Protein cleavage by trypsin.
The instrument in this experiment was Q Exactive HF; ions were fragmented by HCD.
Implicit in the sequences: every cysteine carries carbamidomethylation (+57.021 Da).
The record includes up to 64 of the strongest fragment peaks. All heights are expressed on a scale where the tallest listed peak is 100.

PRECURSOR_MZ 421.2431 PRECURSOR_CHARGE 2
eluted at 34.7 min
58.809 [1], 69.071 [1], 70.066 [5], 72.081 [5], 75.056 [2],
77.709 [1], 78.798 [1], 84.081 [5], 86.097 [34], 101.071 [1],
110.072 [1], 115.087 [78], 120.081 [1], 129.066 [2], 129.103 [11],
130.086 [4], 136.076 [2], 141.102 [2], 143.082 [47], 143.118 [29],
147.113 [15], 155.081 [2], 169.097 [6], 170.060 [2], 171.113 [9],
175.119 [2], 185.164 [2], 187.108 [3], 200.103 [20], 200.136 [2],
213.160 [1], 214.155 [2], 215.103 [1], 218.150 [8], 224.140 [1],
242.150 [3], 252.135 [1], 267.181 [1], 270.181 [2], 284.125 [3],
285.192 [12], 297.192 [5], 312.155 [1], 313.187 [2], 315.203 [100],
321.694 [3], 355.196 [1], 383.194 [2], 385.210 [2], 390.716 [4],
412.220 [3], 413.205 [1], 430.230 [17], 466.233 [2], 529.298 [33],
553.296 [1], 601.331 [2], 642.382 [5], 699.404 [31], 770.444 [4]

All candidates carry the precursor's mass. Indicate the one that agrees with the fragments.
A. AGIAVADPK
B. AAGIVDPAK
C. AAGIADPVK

Candidate B. Matching the b and y ions to the spectrum gives 7 for A, 12 for B and 9 for C.

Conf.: 0.99
Identified fragments: 147.113 y1 +K, 218.150 y2 +A, 315.203 y3 +P, 430.230 y4 +D, 529.298 y5 +V, 642.382 y6 +I, 321.694 y6²⁺, 699.404 y7 +G, 770.444 y8 +A, 143.082 b2 +AA, 200.103 b3 +G, 313.187 b4 +I, 129.103 y1-H2O, 130.086 y1-NH3, 297.192 y3-H2O, 412.220 y4-H2O, 413.205 y4-NH3, 115.087 a2, 285.192 a4, 101.071 internal AG-CO, 129.066 internal AG, 141.102 internal PA-CO, 143.118 internal GI-CO, 169.097 internal PA, 171.113 internal GI, 185.164 internal IV-CO, 187.108 internal VD-CO, 213.160 internal IV, 215.103 internal VD, 242.150 internal AGI, 270.181 internal GIV, 284.125 internal DPA, 312.155 internal VDP, 383.194 internal VDPA, 385.210 internal GIVD, 70.066 immonium P, 72.081 immonium V, 84.081 immonium K-NH3, 86.097 immonium L/I